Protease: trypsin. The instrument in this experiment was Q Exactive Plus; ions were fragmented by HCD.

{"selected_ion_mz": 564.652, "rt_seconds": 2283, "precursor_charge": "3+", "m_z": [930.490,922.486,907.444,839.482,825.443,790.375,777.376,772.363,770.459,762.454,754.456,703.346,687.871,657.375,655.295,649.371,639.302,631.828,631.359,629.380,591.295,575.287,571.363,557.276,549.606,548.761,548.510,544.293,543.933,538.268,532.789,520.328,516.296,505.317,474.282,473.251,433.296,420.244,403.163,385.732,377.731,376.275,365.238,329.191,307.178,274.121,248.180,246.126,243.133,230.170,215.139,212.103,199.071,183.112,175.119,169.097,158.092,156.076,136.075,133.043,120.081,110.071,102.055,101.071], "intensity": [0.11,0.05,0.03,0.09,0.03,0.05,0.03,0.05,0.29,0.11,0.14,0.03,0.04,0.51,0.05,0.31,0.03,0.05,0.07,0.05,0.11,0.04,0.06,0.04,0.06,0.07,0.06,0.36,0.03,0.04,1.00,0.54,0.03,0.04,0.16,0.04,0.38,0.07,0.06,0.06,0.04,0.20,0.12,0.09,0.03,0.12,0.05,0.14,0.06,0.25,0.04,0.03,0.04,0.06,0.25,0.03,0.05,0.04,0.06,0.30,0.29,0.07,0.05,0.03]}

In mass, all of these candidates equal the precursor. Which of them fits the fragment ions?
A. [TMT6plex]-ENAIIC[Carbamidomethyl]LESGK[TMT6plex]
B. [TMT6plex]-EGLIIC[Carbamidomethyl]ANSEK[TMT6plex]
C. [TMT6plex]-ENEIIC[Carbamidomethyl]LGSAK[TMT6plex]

Final answer: A, [TMT6plex]-ENAIIC[Carbamidomethyl]LESGK[TMT6plex]. b and y ions with a match: 11 for A, 2 for B and 2 for C.

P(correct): 0.99
Identified fragments: 520.328 is y3, 657.375 is b4, 433.296 is y2, 544.293 is b3, 649.371 is y4, 133.043 is imm C(cam), 770.459 is b5, 230.170 is whole tag, 376.275 is y1, 930.490 is b6, 762.454 is y5, 631.359 is y4-H2O, 403.163 is int. C[Carbamidomethyl]LE, 629.380 is a4, 102.055 is imm E, 922.486 is y6, 473.251 is b2, 516.296 is a3